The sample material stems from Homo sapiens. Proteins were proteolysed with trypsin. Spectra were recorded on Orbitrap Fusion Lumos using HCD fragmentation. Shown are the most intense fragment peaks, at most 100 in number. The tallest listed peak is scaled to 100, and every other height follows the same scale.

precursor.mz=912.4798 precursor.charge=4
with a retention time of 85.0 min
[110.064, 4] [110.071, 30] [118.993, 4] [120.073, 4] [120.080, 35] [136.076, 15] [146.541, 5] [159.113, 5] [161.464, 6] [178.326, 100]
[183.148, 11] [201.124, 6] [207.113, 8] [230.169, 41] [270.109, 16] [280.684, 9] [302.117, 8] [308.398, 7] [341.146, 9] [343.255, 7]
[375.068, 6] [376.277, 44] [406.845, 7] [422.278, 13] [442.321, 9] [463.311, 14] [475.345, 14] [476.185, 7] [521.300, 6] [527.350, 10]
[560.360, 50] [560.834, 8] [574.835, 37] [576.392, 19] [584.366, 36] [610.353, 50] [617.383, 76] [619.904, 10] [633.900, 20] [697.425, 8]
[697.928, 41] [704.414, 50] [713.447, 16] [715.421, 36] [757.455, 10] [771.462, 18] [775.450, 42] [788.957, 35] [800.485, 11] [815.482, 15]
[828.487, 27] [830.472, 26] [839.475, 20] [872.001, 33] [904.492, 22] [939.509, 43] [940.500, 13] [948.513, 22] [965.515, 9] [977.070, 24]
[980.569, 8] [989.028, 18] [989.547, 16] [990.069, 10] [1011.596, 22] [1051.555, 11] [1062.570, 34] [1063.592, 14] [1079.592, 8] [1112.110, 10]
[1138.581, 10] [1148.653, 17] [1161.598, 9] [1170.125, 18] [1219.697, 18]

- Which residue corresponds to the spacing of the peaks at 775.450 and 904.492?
  Observed difference: 129.042. Matching residue: glutamate (E). Residue mass: 129.043.

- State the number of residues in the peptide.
  Length: 31 residues.

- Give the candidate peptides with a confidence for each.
  [TMT6plex]-LVSQTGPVHAPIFTMSVEVDGNSFEASGPSK[TMT6plex]
Probability: 99%
Not ruled out: none

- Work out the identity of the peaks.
  376.277 is y1+, 463.311 is y2+, 560.360 is y3+, 280.684 is y3++, 617.383 is y4+, 704.414 is y5+, 775.450 is y6+, 904.492 is y7+, 1051.555 is y8+, 1138.581 is y9+, 343.255 is b1+, 442.321 is b2+, 815.482 is b6+, 1011.596 is b8+, 1148.653 is b9+, 574.835 is b9++, 1219.697 is b10+, 610.353 is b10++, 715.421 is b12++, 788.957 is b13++, 839.475 is b14++, 948.513 is b16++, 1062.570 is b18++, 1112.110 is b19++, 830.472 is b14-H2O++, 939.509 is b16-H2O++, 989.547 is b17-NH3++, 110.071 is immonium H, 120.080 is immonium F, 230.169 is cleaved tag

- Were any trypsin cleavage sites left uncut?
  No site was missed.

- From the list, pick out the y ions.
  y1, y2, y3, y4, y5, y6, y7, y8 and y9.

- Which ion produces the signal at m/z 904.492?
  The annotation at m/z 904.492 is y7+, which stands for the last 7 residues (EASGPSK), charge 1+.

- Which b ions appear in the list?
  b1, b2, b6, b8, b9, b10, b12, b13, b14, b16, b18 and b19.